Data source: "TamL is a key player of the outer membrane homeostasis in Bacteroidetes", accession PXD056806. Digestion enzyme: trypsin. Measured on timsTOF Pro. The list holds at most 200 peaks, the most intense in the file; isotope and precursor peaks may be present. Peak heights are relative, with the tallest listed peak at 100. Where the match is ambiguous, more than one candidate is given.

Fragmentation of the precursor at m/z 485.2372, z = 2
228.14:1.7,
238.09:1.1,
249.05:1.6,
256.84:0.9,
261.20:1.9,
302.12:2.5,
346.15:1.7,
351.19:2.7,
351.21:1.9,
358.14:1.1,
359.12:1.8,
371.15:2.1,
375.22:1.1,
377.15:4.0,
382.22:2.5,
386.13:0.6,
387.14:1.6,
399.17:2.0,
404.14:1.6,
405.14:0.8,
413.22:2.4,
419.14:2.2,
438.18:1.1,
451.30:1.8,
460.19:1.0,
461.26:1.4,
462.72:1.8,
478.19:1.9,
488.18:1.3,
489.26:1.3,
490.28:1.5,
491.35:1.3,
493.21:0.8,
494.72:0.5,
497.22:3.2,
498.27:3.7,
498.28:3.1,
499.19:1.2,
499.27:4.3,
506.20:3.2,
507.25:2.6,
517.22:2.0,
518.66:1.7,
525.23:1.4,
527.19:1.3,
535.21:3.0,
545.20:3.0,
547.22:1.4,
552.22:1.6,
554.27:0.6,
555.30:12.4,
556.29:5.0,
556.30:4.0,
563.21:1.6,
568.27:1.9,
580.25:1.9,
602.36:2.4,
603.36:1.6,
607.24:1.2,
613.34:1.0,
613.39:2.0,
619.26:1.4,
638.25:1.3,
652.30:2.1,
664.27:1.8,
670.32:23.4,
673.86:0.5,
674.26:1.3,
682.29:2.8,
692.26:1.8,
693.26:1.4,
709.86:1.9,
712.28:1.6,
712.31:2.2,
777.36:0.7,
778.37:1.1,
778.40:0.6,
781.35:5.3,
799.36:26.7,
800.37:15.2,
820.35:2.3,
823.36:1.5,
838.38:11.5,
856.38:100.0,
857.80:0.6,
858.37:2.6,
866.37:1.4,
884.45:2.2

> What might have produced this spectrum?
IGEDGFGFK, 99%

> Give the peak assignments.
y8	856.38
y7	799.36
y6	670.32
y7 M+1	800.37
y5	555.30
y8-H2O	838.38
y7-H2O	781.35
DGFG internal	377.15
y5 M+1	556.30
y4	498.27
y3	351.21
GEDG internal	359.12
b8	823.36

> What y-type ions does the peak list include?
y3, y4, y5, y6, y7 and y8.

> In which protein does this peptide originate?
Cyclohex-1-ene-1-carbonyl-CoA dehydrogenase (SAMN05444388_103441, A0A1M5LF86), residues 225 to 233 (shared; other genes: 1).